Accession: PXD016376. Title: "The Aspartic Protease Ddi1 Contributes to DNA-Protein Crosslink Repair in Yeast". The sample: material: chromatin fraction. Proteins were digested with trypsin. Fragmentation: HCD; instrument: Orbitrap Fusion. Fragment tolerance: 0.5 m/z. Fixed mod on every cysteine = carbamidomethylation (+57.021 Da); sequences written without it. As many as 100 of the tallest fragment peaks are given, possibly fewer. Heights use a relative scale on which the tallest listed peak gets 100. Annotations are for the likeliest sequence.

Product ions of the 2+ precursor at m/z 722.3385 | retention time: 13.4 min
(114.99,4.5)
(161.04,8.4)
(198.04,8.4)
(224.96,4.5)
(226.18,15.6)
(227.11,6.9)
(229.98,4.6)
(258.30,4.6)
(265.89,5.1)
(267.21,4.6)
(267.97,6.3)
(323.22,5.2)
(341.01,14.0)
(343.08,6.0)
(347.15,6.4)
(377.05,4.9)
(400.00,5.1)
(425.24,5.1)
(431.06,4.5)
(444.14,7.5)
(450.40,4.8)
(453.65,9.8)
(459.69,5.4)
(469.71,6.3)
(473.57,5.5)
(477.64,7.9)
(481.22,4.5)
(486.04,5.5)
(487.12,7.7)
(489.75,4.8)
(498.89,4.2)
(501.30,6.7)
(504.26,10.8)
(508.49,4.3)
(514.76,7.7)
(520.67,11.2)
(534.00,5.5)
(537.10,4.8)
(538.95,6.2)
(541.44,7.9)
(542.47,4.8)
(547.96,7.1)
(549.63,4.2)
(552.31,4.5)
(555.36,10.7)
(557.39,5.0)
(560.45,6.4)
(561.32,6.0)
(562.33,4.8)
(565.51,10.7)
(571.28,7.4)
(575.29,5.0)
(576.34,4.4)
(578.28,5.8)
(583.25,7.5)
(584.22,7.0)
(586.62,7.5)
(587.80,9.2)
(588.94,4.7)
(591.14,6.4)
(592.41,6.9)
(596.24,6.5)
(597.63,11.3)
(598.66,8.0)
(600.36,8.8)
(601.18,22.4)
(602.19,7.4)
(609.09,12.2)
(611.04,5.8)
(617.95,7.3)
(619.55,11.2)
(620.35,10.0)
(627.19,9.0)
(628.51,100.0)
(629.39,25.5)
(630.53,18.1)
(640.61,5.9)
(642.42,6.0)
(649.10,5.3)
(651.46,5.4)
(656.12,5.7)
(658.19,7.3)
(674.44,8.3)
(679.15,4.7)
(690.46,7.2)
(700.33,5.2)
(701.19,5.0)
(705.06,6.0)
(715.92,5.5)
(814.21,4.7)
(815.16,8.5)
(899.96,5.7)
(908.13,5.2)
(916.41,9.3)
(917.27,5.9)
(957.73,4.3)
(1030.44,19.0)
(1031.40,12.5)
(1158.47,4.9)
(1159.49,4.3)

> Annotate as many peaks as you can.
{"y4": 487.12, "y5": 601.18, "y6": 700.33, "y9": 1030.44, "y10": 1158.47, "y11^2+": 628.51, "y5-18": 583.25, "y11-18^2+": 619.55, "a2": 161.04, "a5": 501.30, "y5 13C": 602.19, "y9 13C": 1031.40, "y10 13C": 1159.49}

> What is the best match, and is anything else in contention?
STPQDTNVNSQSR[+10.0083], probability 99%

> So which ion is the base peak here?
m/z 628.51: y11^2+, the last 11 residues (PQDTNVNSQSR), charge 2+.

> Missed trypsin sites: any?
No, none.

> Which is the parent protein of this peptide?
Protein SCD6 (SCD6, P45978), residues 154 to 166.

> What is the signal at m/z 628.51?
m/z 628.51 corresponds to y11^2+, i.e. the last 11 residues (PQDTNVNSQSR), charge 2+.